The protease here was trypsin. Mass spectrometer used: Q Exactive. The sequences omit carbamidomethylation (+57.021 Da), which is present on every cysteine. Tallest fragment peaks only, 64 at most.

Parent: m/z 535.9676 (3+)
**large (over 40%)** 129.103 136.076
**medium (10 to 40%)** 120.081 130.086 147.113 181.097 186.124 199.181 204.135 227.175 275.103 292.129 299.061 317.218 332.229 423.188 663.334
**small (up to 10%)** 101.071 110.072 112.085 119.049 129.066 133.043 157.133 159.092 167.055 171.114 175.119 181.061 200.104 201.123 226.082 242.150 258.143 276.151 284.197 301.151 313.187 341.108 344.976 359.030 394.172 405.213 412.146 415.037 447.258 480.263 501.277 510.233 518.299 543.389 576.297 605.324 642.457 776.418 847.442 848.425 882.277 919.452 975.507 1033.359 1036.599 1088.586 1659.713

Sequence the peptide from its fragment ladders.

Neutral precursor mass: 1604.881 Da, from m/z 535.9676 at charge 3+.

y ladder, starting at 19.018 for water plus a proton, read from the C-terminus:
y1 147.113: +128.095 = K
y3 332.229: +185.116 = possibly G + K
y4 447.258: +115.029 = D
y5 576.297: +129.039 = E
y6 663.334: +87.037 = S
y7 776.418: +113.084 = L/I
y8 847.442: +71.024 = A
y(n) 975.507: +128.065 = possibly Q, or A + G
y(n) 1088.586: +113.079 = L/I
Difference between MH+ and the last y ion: 517.30 = a gap (residues unknown)

b series, read from the N-terminus, starting from a proton (1.007):
b2 292.129: +291.122 = possibly Q + Y
b3 405.213: +113.084 = L/I
b4 518.299: +113.086 = L/I

Combined: [291.122 Da]LLL[128.065 Da]ALSED[185.116 Da]K. These steps give only the mass of each gap. L stands for leucine or isoleucine, which have the same mass.

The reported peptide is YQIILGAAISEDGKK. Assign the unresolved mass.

- YQ: calculated 291.122, observed 291.122
- GA: calculated 128.059, observed 128.065
- GK: calculated 185.116, observed 185.116
Peptide mass: 1604.877 Da (calculated).

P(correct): 0.99
Peak assignments:
y1 +K	147.113
y3 +GK	332.229
y4 +D	447.258
y5 +E	576.297
y6 +S	663.334
y7 +I	776.418
y8 +A	847.442
y10 +GA	975.507
y11 +L	1088.586
b2 +YQ	292.129
b3 +I	405.213
b4 +I	518.299
y1-H2O	129.103
y1-NH3	130.086
b2-NH3	275.103
b4-NH3	501.277
int(GAA)	200.104
int(LGA)	242.150
int(ILG)	284.197
int(DGK)	301.151
int(LGAA)	313.187
immonium Q	101.071
immonium Y	136.076